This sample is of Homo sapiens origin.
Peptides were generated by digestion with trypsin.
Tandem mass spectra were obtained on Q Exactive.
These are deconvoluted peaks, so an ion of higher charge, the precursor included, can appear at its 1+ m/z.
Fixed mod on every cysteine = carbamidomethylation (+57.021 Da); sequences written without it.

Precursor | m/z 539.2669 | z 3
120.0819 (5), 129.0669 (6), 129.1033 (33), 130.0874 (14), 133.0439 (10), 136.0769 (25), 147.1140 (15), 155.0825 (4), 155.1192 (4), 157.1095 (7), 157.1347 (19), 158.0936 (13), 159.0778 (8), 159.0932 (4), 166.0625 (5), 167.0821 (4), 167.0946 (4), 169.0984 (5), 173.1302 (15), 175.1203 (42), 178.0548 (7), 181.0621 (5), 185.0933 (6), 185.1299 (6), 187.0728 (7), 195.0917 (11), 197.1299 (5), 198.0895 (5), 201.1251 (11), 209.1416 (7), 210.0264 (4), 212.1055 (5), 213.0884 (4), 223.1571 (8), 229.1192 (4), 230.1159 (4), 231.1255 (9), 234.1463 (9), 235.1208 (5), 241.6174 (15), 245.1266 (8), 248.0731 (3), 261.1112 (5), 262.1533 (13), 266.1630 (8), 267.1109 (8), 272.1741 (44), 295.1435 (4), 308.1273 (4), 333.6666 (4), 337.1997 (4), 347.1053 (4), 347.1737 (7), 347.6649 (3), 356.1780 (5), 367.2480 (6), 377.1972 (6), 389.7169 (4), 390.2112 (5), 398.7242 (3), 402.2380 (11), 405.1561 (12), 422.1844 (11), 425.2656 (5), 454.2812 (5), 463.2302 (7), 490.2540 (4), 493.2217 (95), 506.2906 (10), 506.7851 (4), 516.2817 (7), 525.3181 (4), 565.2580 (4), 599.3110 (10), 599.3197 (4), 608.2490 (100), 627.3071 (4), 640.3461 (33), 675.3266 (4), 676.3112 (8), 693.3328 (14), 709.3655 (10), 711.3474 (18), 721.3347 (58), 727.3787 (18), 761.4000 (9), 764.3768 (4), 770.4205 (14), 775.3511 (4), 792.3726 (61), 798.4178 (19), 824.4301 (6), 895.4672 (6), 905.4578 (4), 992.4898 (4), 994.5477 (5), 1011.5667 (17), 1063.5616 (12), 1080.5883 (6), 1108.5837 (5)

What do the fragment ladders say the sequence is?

Charge 3+ and m/z 539.2669 put the neutral mass of the precursor at 1614.779 Da.

y series, reading in from the C-terminus, initial value water plus a proton (19.018):
y1 175.1203: +156.1025 = R
y2 262.1533: +87.0330 = S
y3 422.1844: +160.0311 = C(+57.02)
y4 493.2217: +71.0373 = A
y5 608.2490: +115.0273 = D
y6 721.3347: +113.0857 = L/I
y7 792.3726: +71.0379 = A
y8 905.4578: +113.0852 = L/I
y9 992.4898: +87.0320 = S
The gap from the last y ion to the whole peptide (MH+) is 623.30, which corresponds to a stretch that the mass alone does not identify

Reading from the N-terminal end, the b series starts at a proton (1.007):
b2 266.1630: +265.1557 = a gap that could be H + K
b ion 711.3474: +445.1844 = a stretch that the mass alone does not identify
b ion 824.4301: +113.0827 = L/I
b ion 895.4672: +71.0371 = A

Given the precursor mass, the b ion at 266.1630 and the y ion at 992.4898 break bonds that are 358.14 apart: a stretch that the mass alone does not identify

These singly charged ions give only part of the sequence: <265.1557><358.14>SLALDACSR. Leu and Ile weigh the same, so both are written L.

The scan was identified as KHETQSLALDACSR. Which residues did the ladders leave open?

KH weighs 265.154, for the gap of 265.1557.
ETQ weighs 358.149, for the gap of 358.14.
Calculated mass 1614.778 Da; observed 1614.779 Da.

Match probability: 99%
Ion assignments:
  133.0439 immonium C(cam)
  157.1095 y1-18
  157.1347 LA-28 internal
  158.0936 y1-17
  159.0778 DA-28 internal
  173.1302 SL-28 internal
  175.1203 y1
  185.1299 LA internal
  187.0728 DA internal
  201.1251 SL internal
  212.1055 TQ-18 internal
  229.1192 LD internal
  230.1159 TQ internal
  245.1266 y2-17
  248.0731 CS internal
  262.1533 y2
  266.1630 b2
  267.1109 HE internal
  347.1053 DAC internal
  347.1737 b6-18^2
  347.6649 b6-17^2
  356.1780 b6^2
  377.1972 b3-18
  405.1561 y3-17
  422.1844 y3
  493.2217 y4
  608.2490 y5
  693.3328 b6-18
  711.3474 b6
  721.3347 y6
  775.3511 y7-17
  792.3726 y7
  824.4301 b7
  895.4672 b8
  905.4578 y8
  992.4898 y9